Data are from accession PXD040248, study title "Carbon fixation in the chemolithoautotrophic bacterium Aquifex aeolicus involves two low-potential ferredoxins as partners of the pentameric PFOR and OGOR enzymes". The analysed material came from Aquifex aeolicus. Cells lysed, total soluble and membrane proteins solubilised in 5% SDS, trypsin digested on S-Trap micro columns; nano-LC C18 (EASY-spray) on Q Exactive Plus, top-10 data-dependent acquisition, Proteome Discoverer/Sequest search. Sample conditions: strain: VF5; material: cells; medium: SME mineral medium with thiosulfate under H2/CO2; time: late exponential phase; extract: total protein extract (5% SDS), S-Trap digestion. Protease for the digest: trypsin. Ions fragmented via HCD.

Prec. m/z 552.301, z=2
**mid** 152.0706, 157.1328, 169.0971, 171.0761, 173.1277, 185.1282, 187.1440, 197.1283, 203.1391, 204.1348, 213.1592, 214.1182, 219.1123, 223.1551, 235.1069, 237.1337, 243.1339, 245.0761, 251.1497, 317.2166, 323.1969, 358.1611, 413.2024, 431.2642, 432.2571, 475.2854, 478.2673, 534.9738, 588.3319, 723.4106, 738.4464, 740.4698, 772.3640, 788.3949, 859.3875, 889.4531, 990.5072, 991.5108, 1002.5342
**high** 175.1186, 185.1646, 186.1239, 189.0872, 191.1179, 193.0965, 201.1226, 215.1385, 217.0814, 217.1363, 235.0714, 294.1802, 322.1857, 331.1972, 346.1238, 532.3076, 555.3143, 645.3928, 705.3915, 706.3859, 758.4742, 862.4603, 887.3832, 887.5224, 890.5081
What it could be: {"TDELLTNLGK": "99%"}
Modified residues: none | Share of listed intensity explained: 33% | Bond coverage: 8 of 9 | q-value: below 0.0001 | Protein match: Mce/MlaD domain-containing protein (aq_1533, O67491)
Matched peaks: 217.08 is b2+, 186.12 is y2-H2O+, 645.39 is y6+, 532.31 is y5+, 346.12 is b3+, 758.47 is y7+, 887.52 is y8+, 189.09 is a2+, 204.13 is y2+, 431.26 is y4+, 317.22 is y3+, 1002.53 is y9+, 358.16 is internal DEL, 323.20 is y6++, 740.47 is y7-H2O+
Probably co-isolated: IEGVEVFPSK/2 at m/z 552.80, with 243.13 is b2+, 331.20 is y3+, 478.27 is y4+, 862.46 is y8+, 991.51 is y9+